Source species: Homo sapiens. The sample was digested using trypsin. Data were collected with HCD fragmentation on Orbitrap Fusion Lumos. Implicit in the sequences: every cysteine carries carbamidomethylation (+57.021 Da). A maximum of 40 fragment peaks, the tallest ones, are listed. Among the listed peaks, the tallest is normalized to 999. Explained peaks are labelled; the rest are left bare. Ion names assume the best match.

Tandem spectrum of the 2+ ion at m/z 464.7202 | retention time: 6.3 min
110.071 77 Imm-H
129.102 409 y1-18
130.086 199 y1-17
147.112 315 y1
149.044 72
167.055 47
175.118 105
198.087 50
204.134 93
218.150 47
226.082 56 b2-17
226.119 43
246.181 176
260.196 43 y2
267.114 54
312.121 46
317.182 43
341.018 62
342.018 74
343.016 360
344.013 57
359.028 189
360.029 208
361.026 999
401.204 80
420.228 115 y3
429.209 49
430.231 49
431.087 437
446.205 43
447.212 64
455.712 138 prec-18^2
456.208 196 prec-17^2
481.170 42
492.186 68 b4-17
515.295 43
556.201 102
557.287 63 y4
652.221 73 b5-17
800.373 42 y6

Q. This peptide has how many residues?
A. It contains 7 residues.

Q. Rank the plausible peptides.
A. QNEHCLK (prob. 0.99)